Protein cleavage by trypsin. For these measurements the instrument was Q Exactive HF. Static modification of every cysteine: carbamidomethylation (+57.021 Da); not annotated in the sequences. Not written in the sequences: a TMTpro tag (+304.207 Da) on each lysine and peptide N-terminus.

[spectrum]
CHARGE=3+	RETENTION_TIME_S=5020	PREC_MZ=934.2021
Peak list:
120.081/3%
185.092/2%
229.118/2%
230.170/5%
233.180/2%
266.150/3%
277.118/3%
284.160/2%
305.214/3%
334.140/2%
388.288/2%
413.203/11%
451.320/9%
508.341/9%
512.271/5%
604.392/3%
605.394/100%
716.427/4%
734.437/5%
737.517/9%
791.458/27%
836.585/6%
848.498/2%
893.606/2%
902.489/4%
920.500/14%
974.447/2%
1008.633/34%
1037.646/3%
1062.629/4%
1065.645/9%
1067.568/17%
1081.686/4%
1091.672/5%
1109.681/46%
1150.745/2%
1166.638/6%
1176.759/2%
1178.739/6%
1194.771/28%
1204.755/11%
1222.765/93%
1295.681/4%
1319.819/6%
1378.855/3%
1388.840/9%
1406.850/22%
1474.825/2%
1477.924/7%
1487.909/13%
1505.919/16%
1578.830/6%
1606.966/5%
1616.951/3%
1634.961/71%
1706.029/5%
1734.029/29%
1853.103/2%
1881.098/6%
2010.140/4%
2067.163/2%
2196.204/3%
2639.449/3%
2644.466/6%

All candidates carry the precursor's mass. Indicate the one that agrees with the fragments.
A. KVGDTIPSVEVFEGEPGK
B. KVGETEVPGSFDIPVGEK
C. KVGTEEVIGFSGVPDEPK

A, which is KVGDTIPSVEVFEGEPGK.

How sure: 99%
Assignments: 451.320 (y1); 508.341 (y2); 605.394 (y3); 734.437 (y4); 791.458 (y5); 920.500 (y6); 1067.568 (y7); 1166.638 (y8); 1295.681 (y9); 1578.830 (y12); 737.517 (b1); 836.585 (b2); 893.606 (b3); 1008.633 (b4); 1109.681 (b5); 1222.765 (b6); 1319.819 (b7); 1406.850 (b8); 1505.919 (b9); 1634.961 (b10); 1734.029 (b11); 1881.098 (b12); 2010.140 (b13); 2067.163 (b14); 2196.204 (b15); 716.427 (y4-H2O); 902.489 (y6-H2O); 1091.672 (b5-H2O); 1204.755 (b6-H2O); 1388.840 (b8-H2O); 1487.909 (b9-H2O); 1616.951 (b10-H2O); 1081.686 (a5); 1194.771 (a6); 1378.855 (a8); 1477.924 (a9); 1606.966 (a10); 1706.029 (a11); 1853.103 (a12); 185.092 (internal PS); 229.118 (internal VE); 266.150 (internal PSV-H2O); 277.118 (internal FE); 284.160 (internal PSV); 334.140 (internal FEG); 413.203 (internal PSVE); 512.271 (internal PSVEV); 120.081 (immonium F); 305.214 (cleaved tag)